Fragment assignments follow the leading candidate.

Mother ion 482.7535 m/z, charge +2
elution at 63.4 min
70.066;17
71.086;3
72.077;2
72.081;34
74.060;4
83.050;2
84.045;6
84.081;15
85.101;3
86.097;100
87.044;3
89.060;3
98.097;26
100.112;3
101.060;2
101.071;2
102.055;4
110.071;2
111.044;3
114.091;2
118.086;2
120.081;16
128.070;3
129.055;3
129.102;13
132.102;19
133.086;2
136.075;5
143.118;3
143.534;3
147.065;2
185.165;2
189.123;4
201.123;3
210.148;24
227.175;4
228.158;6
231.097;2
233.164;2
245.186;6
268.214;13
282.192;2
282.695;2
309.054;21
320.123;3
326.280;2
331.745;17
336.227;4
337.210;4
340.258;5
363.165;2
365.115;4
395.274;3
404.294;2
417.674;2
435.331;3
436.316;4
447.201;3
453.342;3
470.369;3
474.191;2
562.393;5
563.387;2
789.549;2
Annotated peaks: 72.08 V immonium, 74.06 a(1), 84.05 E-18 immonium, 86.10 L/I immonium, 102.06 E immonium, 114.09 y(1)-18, 120.08 F immonium, 132.10 y(1), 227.18 y(2)-18, 231.10 b(2), 245.19 y(2), 320.12 internal DGF, 474.19 b(5)
Ranking:
#1 TEADGFVLL	more likely than not, 65%
#2 TELNDFLL	less likely, 30%
More than one peptide fits the precursor and some of the fragments.
Observed mass: 963.492 Da

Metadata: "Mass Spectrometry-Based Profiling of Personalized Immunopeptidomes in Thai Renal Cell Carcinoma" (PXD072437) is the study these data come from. Taxonomy: Homo sapiens. Sample conditions: material: kidney tumour tissue; clinical group: renal cell carcinoma; extract: HLA class I immunopeptides (W6/32 immunoprecipitation); fraction: 7. Which protease was used? None; the peptides were measured undigested. The instrument used was Q Exactive HF.